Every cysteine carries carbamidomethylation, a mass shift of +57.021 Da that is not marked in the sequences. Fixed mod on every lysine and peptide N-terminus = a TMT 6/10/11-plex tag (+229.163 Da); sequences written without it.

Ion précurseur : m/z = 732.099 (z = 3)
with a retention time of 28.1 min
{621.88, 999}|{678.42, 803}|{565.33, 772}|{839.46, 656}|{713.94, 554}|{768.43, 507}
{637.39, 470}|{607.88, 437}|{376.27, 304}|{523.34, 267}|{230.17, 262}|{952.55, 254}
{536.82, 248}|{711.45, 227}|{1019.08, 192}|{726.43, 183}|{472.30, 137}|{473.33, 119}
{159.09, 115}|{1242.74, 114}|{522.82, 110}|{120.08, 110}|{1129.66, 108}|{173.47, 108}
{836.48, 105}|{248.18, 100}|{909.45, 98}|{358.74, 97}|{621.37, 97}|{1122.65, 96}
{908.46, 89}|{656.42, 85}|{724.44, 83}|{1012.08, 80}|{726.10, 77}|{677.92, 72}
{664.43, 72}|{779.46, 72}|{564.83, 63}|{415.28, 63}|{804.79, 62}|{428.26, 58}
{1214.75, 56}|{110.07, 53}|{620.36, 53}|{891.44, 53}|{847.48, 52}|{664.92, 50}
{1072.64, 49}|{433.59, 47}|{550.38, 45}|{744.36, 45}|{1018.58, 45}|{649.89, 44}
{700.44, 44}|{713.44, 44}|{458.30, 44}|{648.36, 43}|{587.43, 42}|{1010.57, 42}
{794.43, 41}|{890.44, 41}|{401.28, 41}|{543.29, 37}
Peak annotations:
  376.27 y1
  523.34 y2
  637.39 y3
  768.43 y4
  839.46 y5
  952.55 y6
  1122.65 y8
  587.43 b1
  358.74 b2²⁺
  415.28 b3²⁺
  472.30 b4²⁺
  1072.64 b5
  536.82 b5²⁺
  1129.66 b6
  565.33 b6²⁺
  1242.74 b7
  621.88 b7²⁺
  678.42 b8²⁺
  713.94 b9²⁺
  779.46 b10²⁺
  836.48 b11²⁺
  620.36 y3-NH3
  1214.75 a7
  726.10 p-H2O³⁺
  726.43 p-NH3³⁺
  120.08 immonium F
  230.17 tag ion
Candidates:
1) KELNEGLLAMNFK: secure
Elemental formula: C91[13C]12H171N20[15N]3O26S
Protein: RNA helicase (CTHT_0052410, G0SDN5)
Position in protein: 181-193
Neutral mass: 2193.275 Da
Order not fixed by the main ion series: none

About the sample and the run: Taxonomy: Thermochaetoides thermophila. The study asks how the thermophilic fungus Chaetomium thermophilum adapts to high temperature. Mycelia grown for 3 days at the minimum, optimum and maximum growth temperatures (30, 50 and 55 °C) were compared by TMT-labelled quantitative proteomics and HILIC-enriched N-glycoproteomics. Sample details: strain: CGMCC 3.17990; material: mycelium; medium: CCM medium; time: 3 days growth; temperature: 30, 50 and 55 °C mixed in one TMT set; fraction: 16. The digestion used trypsin. MS/MS on Q Exactive Plus, fragmentation by HCD.